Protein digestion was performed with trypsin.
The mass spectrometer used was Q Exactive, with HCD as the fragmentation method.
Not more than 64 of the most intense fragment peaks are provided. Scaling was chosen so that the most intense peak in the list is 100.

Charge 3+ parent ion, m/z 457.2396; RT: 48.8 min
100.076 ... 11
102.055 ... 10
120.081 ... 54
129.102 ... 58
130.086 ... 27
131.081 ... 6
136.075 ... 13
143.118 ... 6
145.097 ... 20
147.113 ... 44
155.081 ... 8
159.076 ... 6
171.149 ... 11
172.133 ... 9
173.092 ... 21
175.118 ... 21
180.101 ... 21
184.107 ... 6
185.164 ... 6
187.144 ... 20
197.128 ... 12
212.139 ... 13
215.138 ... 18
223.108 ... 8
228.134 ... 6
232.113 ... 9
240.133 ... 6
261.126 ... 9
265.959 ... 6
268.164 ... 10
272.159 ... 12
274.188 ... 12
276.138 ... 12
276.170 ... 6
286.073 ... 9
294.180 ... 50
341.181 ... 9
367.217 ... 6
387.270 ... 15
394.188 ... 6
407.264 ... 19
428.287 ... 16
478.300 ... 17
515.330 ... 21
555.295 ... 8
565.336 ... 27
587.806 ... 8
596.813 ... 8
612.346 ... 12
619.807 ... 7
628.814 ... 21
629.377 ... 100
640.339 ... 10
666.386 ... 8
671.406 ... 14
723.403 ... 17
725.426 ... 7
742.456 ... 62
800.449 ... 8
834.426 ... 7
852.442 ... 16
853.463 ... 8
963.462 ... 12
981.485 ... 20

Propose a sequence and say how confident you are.
IM[Oxidation]KEEGTSALFK 99%

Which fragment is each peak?
y1-H2O = 129.102 | immonium F = 120.081 | y2 = 294.180 | y1 = 147.113 | y1-NH3 = 130.086 | y5 = 565.336 | y11^2 = 628.814 | y9 = 981.485 | y3 = 407.264 | y4 = 478.300 | y7 = 723.403 | y8 = 852.442 | internal SAL = 272.159 | b2-CH4SO = 197.128 | immonium E = 102.055 | b2 = 261.126 | y6 = 666.386 | y11-CH4SO^2 = 596.813 | y10^2 = 555.295 | y11-H2O^2 = 619.807 | y8-H2O = 834.426 | y2-H2O = 276.170 | b7-H2O^2 = 394.188

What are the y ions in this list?
y1, y2, y3, y4, y5, y6, y7, y8, y9, y10 and y11.

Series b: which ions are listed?
b2.